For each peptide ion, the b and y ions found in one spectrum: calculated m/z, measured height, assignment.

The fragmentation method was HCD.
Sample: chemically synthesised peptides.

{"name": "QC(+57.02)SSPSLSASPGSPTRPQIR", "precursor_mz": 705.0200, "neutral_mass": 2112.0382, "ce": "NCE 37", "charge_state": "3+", "masses": [175.119, 376.129, 434.262, 513.314, 554.815, 598.331, 633.849, 677.365, 733.907, 777.423, 825.950, 869.466, 912.982], "heights": [35, 10, 5, 14, 17, 12, 13, 40, 11, 26, 100, 35, 5], "ion": ["y1", "b3", "y7++", "y4", "y10++", "y11++", "y12++", "y13++", "y14++", "y15++", "y16++", "y17++", "y18++"]}

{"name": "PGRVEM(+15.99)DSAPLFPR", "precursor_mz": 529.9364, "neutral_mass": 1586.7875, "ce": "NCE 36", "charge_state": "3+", "masses": [175.119, 270.150, 272.172, 311.183, 315.192, 343.668, 401.182, 419.240, 444.698, 532.324, 539.294, 629.377, 686.329, 700.414, 745.875, 787.446, 801.356, 888.388, 902.473, 959.425], "heights": [9, 5, 13, 4, 20, 11, 22, 30, 8, 30, 10, 100, 5, 11, 1, 5, 8, 7, 1, 7], "ion": ["y1", "b5++", "y2", "b3", "y5++", "b6++", "b7++", "y3", "b8++", "y4", "b5", "y5", "b6", "y6", "y13++", "y7", "b7", "b8", "y8", "b9"]}

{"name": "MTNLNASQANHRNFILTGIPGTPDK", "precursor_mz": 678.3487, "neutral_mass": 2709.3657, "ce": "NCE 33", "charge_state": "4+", "masses": [147.113, 233.095, 307.661, 347.138, 359.193, 443.237, 460.240, 517.262, 614.314, 669.820, 726.842, 784.420, 800.376, 855.427, 856.918, 860.449, 885.468, 890.479, 913.460, 992.495, 998.552, 1033.542, 1069.061, 1126.074, 1126.083], "heights": [34, 14, 34, 7, 47, 3, 8, 9, 100, 14, 7, 7, 14, 3, 10, 5, 10, 5, 5, 11, 9, 5, 4, 5, 5], "ion": ["y1", "b2", "y6++", "b3", "y3", "y9++", "y4", "y5", "y6", "b12++", "b13++", "y8", "b14++", "b24+++", "b15++", "y24+++", "y9", "y16++", "b16++", "b18++", "y10", "y19++", "y20++", "b21++", "y21++"]}

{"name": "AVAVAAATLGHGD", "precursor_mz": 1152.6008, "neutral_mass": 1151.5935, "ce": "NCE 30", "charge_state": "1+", "masses": [242.150, 328.125, 341.218, 385.147, 412.255, 483.293, 498.231, 554.330, 599.278, 655.377, 670.315, 741.353, 812.390, 825.483, 911.458, 962.542, 982.495, 1019.563], "heights": [37, 100, 38, 85, 42, 77, 76, 38, 98, 47, 68, 69, 51, 22, 17, 60, 22, 31], "ion": ["b3", "y3", "b4", "y4", "b5", "b6", "y5", "b7", "y6", "b8", "y7", "y8", "y9", "b10", "y10", "b11", "y11", "b12"]}

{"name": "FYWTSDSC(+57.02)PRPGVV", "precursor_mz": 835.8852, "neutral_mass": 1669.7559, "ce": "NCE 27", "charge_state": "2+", "masses": [311.139, 371.229, 497.218, 598.266, 624.383, 680.819, 777.346, 784.413, 871.445, 986.472, 1073.504, 1174.552, 1300.542, 1360.631], "heights": [42, 10, 20, 14, 53, 31, 9, 17, 38, 29, 93, 100, 6, 44], "ion": ["b2", "y4", "b3", "b4", "y6", "y12++", "b13++", "y7", "y8", "y9", "y10", "y11", "b10", "y12"]}

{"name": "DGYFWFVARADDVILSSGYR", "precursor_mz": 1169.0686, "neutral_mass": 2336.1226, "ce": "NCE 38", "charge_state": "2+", "masses": [175.119, 336.119, 338.182, 395.204, 482.236, 483.187, 569.268, 669.267, 676.352, 682.352, 711.870, 722.320, 761.405, 795.436, 816.335, 834.939, 894.504, 915.404, 927.979, 928.454, 1001.513, 1009.531, 1083.044, 1111.555, 1124.558, 1142.542, 1195.595, 1213.579, 1328.606, 1443.633, 1542.701, 1655.785], "heights": [52, 86, 7, 10, 14, 26, 21, 21, 2, 18, 5, 2, 5, 12, 12, 7, 100, 5, 5, 6, 2, 53, 4, 91, 12, 8, 28, 12, 36, 42, 8, 4], "ion": ["y1", "b3", "y2", "y3", "y4", "b4", "y5", "b5", "y12++", "y6", "y13++", "b12++", "y14++", "y7", "b6", "y15++", "y8", "b7", "y16++", "b16++", "y17++", "y9", "y18++", "y19++", "y10", "b9", "y11", "b10", "b11", "b12", "b13", "b14"]}

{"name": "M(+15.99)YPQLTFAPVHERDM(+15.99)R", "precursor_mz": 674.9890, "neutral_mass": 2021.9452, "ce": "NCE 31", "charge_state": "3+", "masses": [175.119, 311.106, 322.154, 408.159, 430.196, 437.181, 528.256, 536.217, 563.775, 637.309, 651.321, 687.833, 722.325, 744.375, 808.404, 856.930, 938.462, 1055.505, 1374.658], "heights": [17, 21, 54, 3, 3, 2, 9, 2, 10, 18, 3, 53, 3, 57, 24, 100, 5, 3, 4], "ion": ["y1", "b2", "y2", "b3", "y6++", "y3", "y8++", "b4", "y9++", "y10++", "b11++", "y11++", "y5", "y12++", "y13++", "y14++", "y15++", "y8", "y11"]}

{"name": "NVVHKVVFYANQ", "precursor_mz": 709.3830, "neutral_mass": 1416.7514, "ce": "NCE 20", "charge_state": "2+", "masses": [147.076, 214.119, 261.119, 313.187, 332.156, 450.246, 495.220, 543.808, 553.293, 578.341, 579.327, 602.827, 636.348, 642.288, 652.362, 677.409, 741.357, 776.478, 840.425, 923.546, 968.520, 1086.609, 1105.579, 1157.647, 1204.647, 1271.690], "heights": [44, 48, 100, 28, 58, 24, 55, 7, 17, 16, 22, 72, 71, 57, 5, 30, 14, 71, 6, 46, 17, 53, 35, 71, 18, 23], "ion": ["y1", "b2", "y2", "b3", "y3", "b4", "y4", "b9++", "y9++", "b5", "b10++", "y10++", "b11++", "y5", "y11++", "b6", "y6", "b7", "y7", "b8", "y8", "b9", "y9", "b10", "y10", "b11"]}

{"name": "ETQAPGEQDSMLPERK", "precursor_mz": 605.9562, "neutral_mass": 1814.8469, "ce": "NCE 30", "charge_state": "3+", "masses": [147.113, 231.098, 265.158, 303.214, 359.156, 430.193, 430.737, 529.309, 552.279, 616.801, 642.393, 645.311, 693.838, 729.356, 773.434, 793.386, 860.466, 975.493, 1103.551, 1289.615], "heights": [3, 1, 1, 2, 3, 2, 1, 19, 1, 1, 4, 7, 100, 19, 2, 2, 7, 4, 2, 2], "ion": ["y1", "b2", "y4++", "y2", "b3", "b4", "y7++", "y4", "y9++", "y10++", "y5", "y11++", "y12++", "y13++", "y6", "y14++", "y7", "y8", "y9", "y11"]}